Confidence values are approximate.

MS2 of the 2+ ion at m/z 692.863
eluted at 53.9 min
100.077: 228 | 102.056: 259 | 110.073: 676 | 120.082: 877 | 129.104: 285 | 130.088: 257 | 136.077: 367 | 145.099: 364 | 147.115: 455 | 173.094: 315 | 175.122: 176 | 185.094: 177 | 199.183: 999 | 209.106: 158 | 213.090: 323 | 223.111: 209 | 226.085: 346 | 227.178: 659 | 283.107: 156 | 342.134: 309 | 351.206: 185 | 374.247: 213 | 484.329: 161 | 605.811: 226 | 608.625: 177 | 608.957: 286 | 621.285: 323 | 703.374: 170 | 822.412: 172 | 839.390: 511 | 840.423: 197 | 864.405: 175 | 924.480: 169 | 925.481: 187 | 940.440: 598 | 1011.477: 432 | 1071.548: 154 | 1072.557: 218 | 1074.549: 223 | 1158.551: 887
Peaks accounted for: 175.12 y1+ +R, 621.29 y5+, 839.39 y7+ +FA, 940.44 y8+ +T, 1011.48 y9+ +A, 1158.55 y10+ +F, 227.18 b2+ +II, 374.25 b3+ +F, 199.18 a2+, 145.10 int(AT-CO), 173.09 int(AT), 120.08 immonium F
Candidate sequences:
* IIFATFASNMNR (0.99)
PTMs: none
Chemical formula: C62H97N17O17S
Share of listed intensity explained: 48%
Bond coverage: 6 of 11
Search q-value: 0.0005
Order not shown by the fragments: F6-A7, S8-N11

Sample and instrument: Sample conditions: material: bacterial cells; medium: meat simulation medium; time: exponential growth phase. Digest: trypsin. Spectra from Q Exactive HF-X, fragmentation method HCD.